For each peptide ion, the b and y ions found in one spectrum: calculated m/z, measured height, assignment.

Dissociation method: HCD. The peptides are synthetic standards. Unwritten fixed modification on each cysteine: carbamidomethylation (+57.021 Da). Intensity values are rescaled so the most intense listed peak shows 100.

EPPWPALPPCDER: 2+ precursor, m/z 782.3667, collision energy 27
-----
175.119(4) y1
227.103(4) b2
304.162(9) y2
324.155(3) b3
387.166(4) y6++
510.235(6) b4
527.753(17) y9++
620.793(1) y10++
669.319(6) y11++
676.272(5) y5
717.845(24) y12++
773.325(100) y6
791.409(8) b7
886.409(11) y7
957.446(7) y8
1054.499(85) y9
1240.578(6) y10
1337.631(15) y11
-----

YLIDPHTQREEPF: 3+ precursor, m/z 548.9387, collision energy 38
-----
166.086(23) y1
263.139(83) y2
277.155(34) b2
392.182(3) y3
505.266(6) b4
522.249(65) y8++
570.775(94) y9++
628.289(4) y10++
677.325(8) y5
741.373(6) y12++
805.384(21) y6
906.432(100) y7
1043.490(22) y8
1140.543(27) y9
1255.570(3) y10
-----

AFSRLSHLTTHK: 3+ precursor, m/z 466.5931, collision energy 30
-----
147.113(100) y1
219.113(14) b2
284.172(22) y2
300.179(7) y5++
368.709(14) y6++
385.219(14) y3
400.214(69) b7++
456.756(30) b8++
486.267(48) y4
507.280(15) b9++
557.804(6) b10++
590.333(69) y10++
599.351(50) y5
626.333(26) b11++
662.362(35) b6
663.867(42) y11++
799.421(45) b7
1114.600(13) b10
-----

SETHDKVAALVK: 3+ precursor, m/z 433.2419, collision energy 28
-----
147.113(24) y1
215.655(1) y4++
217.082(30) b2
246.181(13) y2
251.173(1) y5++
285.611(1) b5++
300.708(4) y6++
318.130(2) b3
349.659(4) b6++
359.265(8) y3
364.755(4) y7++
399.193(12) b7++
422.269(5) y8++
430.302(19) y4
434.712(6) b8++
455.188(3) b4
470.230(8) b9++
490.798(24) y9++
501.340(47) y5
526.772(10) b10++
541.322(100) y10++
570.215(9) b5
576.306(2) b11++
600.408(12) y6
605.843(17) y11++
698.310(13) b6
728.503(4) y7
797.379(2) b7
843.530(10) y8
868.416(1) b8
939.453(2) b9
980.589(1) y9
1052.537(3) b10
-----

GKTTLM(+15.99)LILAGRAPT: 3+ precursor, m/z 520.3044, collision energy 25
-----
120.066(5) y1
186.124(7) b2
217.118(4) y2
286.661(7) y6++
288.155(1) y3
324.673(10) b6++
343.203(16) y7++
381.215(15) b7++
388.219(2) b4
437.757(13) b8++
444.257(2) y4
494.299(6) b9++
501.278(49) y5
529.805(3) y10++
529.818(3) b10++
572.315(68) y6
636.379(2) b12++
636.871(1) y12++
648.339(15) b6
671.897(9) b13++
685.399(100) y7
687.395(3) y13++
761.423(51) b7
798.483(5) y8
874.507(23) b8
911.567(1) y9
987.591(4) b9
-----

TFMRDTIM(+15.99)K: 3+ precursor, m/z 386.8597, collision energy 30
-----
147.113(67) y1
249.123(10) b2
294.148(37) y2
390.208(5) y6++
455.728(100) y7++
508.280(4) y4
529.262(49) y8++
623.307(10) y5
651.292(25) b5
779.408(3) y6
865.424(13) b7
-----

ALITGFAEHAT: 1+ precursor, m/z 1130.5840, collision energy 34
-----
185.128(30) b2
298.213(17) b3
328.162(100) y3
399.260(13) b4
456.282(15) b5
457.204(25) y4
528.241(20) y5
603.350(21) b6
674.387(16) b7
675.310(7) y6
732.331(15) y7
803.430(17) b8
833.379(14) y8
940.489(37) b9
946.463(6) y9
1011.526(19) b10
-----

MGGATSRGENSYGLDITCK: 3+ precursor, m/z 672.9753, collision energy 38
-----
147.113(30) y1
189.069(35) b2
246.091(42) b3
307.143(100) y2
317.128(2) b4
408.191(86) y3
418.175(2) b5
521.275(35) y4
524.727(2) b11++
636.302(31) y5
749.386(9) y6
806.408(40) y7
847.373(9) b9
850.899(6) y15++
914.928(5) y17++
943.439(22) y18++
961.416(10) b10
969.471(8) y8
1048.448(10) b11
1056.503(2) y9
1268.532(2) b13
-----

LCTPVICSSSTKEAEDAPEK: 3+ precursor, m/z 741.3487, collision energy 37
-----
147.113(30) y1
274.122(84) b2
276.155(15) y2
373.208(100) y3
375.170(8) b3
444.245(63) y4
508.748(3) y9++
559.272(20) y5
571.291(4) b5
646.304(5) y12++
688.315(12) y6
689.820(8) y13++
759.352(24) y7
769.836(32) y14++
826.378(36) y15++
832.387(7) b15++
875.912(10) y16++
888.395(24) y8
924.438(29) y17++
974.962(5) y18++
1016.490(12) y9
1117.537(8) y10
1204.569(12) y11
1291.601(13) y12
1378.633(25) y13
1538.664(23) y14
1651.748(9) y15
1750.816(4) y16
-----

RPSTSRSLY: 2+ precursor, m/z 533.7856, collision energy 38
-----
182.081(62) y1
295.165(10) y2
343.191(30) b6++
386.707(19) b7++
442.241(7) b4
443.249(25) b8++
455.735(10) y8++
529.273(13) b5
726.378(13) y6
813.410(27) y7
910.463(100) y8
-----

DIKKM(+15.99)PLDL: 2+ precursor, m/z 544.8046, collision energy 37
-----
132.102(100) y1
229.118(64) b2
247.129(80) y2
365.202(26) b6++
421.744(20) b7++
430.749(31) y7++
457.266(64) y4
479.257(19) b8++
485.308(31) b4
604.301(14) y5
632.344(43) b5
729.396(42) b6
732.396(19) y6
842.480(13) b7
860.491(31) y7
-----

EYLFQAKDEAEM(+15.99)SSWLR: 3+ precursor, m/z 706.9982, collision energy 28
-----
175.119(25) y1
288.203(15) y2
293.113(63) b2
398.195(8) y6++
406.197(21) b3
462.716(3) y7++
474.282(20) y3
498.234(3) y8++
561.314(27) y4
598.285(2) b10++
648.346(63) y5
681.324(3) b5
684.317(28) y11++
719.835(52) y12++
752.361(9) b6
783.865(44) y13++
795.382(40) y6
857.399(100) y14++
913.941(52) y15++
924.424(19) y7
995.461(16) y8
995.472(16) y16++
1124.504(8) y9
1124.526(8) b9
1195.563(5) b10
1239.531(16) y10
1438.663(2) y12
-----